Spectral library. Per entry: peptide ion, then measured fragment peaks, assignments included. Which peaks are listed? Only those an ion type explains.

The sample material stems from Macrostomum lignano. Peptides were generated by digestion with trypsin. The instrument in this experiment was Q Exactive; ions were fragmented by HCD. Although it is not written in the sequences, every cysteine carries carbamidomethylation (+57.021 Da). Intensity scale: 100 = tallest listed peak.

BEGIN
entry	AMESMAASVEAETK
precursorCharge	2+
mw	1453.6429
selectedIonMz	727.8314
102.055:13% [imm(E)]
104.053:19% [imm(M)]
129.102:27% [y1-H2O]
130.086:11% [y1-NH3]
147.113:19% [y1]
175.090:100% [a2]
199.072:15% [internal-ES-H2O]
201.087:7% [internal-EA]
203.085:71% [b2]
217.082:12% [internal-ES]
248.161:29% [y2]
258.145:12% [internal-ASV]
261.091:13% [internal-ME]
272.106:8% [internal-SMA-H2O]
290.117:9% [internal-SMA]
329.182:8% [internal-AASV]
330.112:22% [internal-MES-H2O]
332.128:16% [b3]
348.122:12% [internal-MES]
359.193:12% [y3-H2O]
377.203:10% [y3]
387.189:8% [internal-ASVE]
401.149:24% [b4-H2O]
419.160:15% [b4]
448.240:31% [y4]
577.283:25% [y5]
676.353:14% [y6]
763.384:37% [y7]
834.421:44% [y8]
905.458:55% [y9]
1036.500:18% [y10]
1123.530:25% [y11]
1252.573:13% [y12]
END
Probability: 0.99

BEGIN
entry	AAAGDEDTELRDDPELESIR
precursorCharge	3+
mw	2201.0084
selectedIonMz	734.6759
101.072:9% [internal-AG-CO]
102.055:6% [imm(E)]
115.087:87% [a2]
129.066:12% [internal-AG]
143.082:100% [b2]
173.056:5% [internal-GD]
173.129:6% [internal-SI-CO]
175.119:22% [y1]
200.103:7% [internal-AAG]
201.123:6% [internal-SI]
214.119:14% [b3]
217.082:5% [internal-DT]
227.103:4% [internal-PE]
244.093:18% [internal-AGD]
245.077:8% [internal-DE]
271.140:4% [b4]
375.236:13% [y3]
422.233:5% [y7++]
504.279:5% [y4]
615.311:5% [y10++]
617.363:13% [y5]
671.852:16% [y11++]
736.376:8% [y12++]
786.898:30% [y13++]
843.458:65% [y7]
844.404:15% [y14++]
844.913:21% [y14++ M+1]
899.926:6% [y15-H2O++]
908.932:29% [y15++]
958.489:5% [y8]
966.446:19% [y16++]
985.950:4% [y17-H2O++]
994.957:56% [y17++]
1030.475:45% [y18++]
1065.997:4% [y19++]
END
Probability: 0.99

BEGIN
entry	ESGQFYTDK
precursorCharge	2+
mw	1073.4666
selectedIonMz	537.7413
101.072:24% [imm(Q)]
102.056:36% [a1]
120.081:26% [imm(F)]
129.102:100% [y1-H2O]
130.086:41% [y1-NH3]
136.076:44% [imm(Y)]
147.113:86% [y1]
189.087:27% [a2]
199.072:36% [b2-H2O]
217.082:14% [b2]
255.109:10% [internal-SGQ-H2O]
256.093:10% [b3-H2O]
262.140:59% [y2]
273.120:59% [internal-SGQ]
363.188:93% [y3]
384.151:34% [b4-H2O]
508.240:12% [y4-H2O]
526.251:60% [y4]
673.320:65% [y5]
784.352:22% [y6-NH3]
858.400:19% [y7]
945.440:10% [y8]
END
Probability: 0.99

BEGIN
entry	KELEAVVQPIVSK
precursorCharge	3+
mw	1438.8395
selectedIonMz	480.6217
101.072:43% [imm(Q)]
129.102:51% [y1-H2O]
130.087:15% [y1-NH3]
147.113:31% [y1]
234.145:58% [y2]
258.145:11% [b2]
272.179:16% [y5++]
310.213:29% [internal-PIV]
314.171:12% [internal-LEA]
327.202:17% [y6-H2O++]
333.213:58% [y3]
397.245:10% [internal-PIVS]
446.298:13% [y4]
500.272:10% [b4]
543.351:100% [y5]
553.297:11% [b5-H2O]
571.309:47% [b5]
642.383:15% [a6]
652.367:11% [b6-H2O]
653.403:15% [y6-H2O]
654.383:37% [y6-NH3]
670.378:80% [b6]
769.446:18% [b7]
END
Probability: 0.99

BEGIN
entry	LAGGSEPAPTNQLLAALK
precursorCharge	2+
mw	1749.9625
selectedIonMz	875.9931
102.055:23% [imm(E)]
129.102:81% [y1-H2O]
130.087:35% [y1-NH3]
147.113:56% [y1]
157.134:58% [a2]
184.072:29% [internal-GGS-H2O]
185.129:57% [b2]
202.082:37% [internal-GGS]
242.150:28% [b3]
260.197:31% [y2]
273.119:22% [internal-AGGS]
299.171:18% [b4]
313.150:19% [internal-PTN]
331.234:41% [y3]
368.193:22% [b5-H2O]
386.203:19% [b5]
402.271:48% [y4]
441.211:30% [internal-PTNQ]
487.251:31% [a6]
497.235:29% [b6-H2O]
515.246:24% [b6]
515.357:24% [y5]
534.824:71% [y10++]
554.296:30% [internal-PTNQL]
609.297:24% [internal-PAPTNQ]
618.870:22% [y12++]
628.437:21% [y6]
667.382:25% [internal-PTNQLL]
870.539:20% [y8]
1068.643:100% [y10]
1236.735:88% [y12]
END
Probability: 0.90